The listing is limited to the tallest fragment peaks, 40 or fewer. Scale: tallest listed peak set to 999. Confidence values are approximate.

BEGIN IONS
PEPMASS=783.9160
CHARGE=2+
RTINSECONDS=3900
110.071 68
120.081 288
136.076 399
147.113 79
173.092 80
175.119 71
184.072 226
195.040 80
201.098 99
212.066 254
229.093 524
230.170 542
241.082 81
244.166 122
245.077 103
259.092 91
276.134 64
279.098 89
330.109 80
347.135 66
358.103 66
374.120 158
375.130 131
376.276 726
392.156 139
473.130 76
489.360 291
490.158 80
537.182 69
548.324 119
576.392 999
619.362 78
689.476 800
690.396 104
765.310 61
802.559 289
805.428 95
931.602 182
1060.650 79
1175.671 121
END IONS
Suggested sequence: NNYDEEIISLK(tmt)
Conf.: 99%
PTMs: a TMT 6/10/11-plex tag on K11
Monoisotopic mass: 1565.8140 Da
Intensity explained: 77%
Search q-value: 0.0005
Observed mass: 1565.817 Da
Order taken from the database: none
Assigned peaks: 136.076 = imm. Y, 201.098 = a2, 212.066 = b2-NH3, 229.093 = b2, 230.170 = intact tag, 241.082 = int EE-H2O, 245.077 = int DE, 259.092 = int EE, 279.098 = int YD, 374.120 = int DEE, 375.130 = b3-NH3, 376.276 = y1, 392.156 = b3, 489.360 = y2, 490.158 = b4-NH3, 537.182 = int YDEE, 576.392 = y3, 689.476 = y4, 802.559 = y5, 931.602 = y6, 1060.650 = y7, 1175.671 = y8

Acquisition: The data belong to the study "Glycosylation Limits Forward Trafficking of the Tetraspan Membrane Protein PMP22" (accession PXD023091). Organism(s): Homo sapiens. HEK293 cells transfected with myc-PMP22 variants; anti-myc co-IP from CHAPS lysates, chloroform/methanol precipitation, trypsin digestion, TMT 6-plex labelling; MudPIT LC-MS/MS on Q Exactive HF or Exploris 480, DDA HCD. Conditions of this sample: strain: HEK293; material: cell lysate; treatment: anti-myc co-immunoprecipitation (PMP22 bait); extract: anti-myc immunoprecipitate; method: TMT 6-plex, MudPIT LC-MS/MS. Proteolysis was carried out with trypsin. The peptide ions were fragmented by HCD.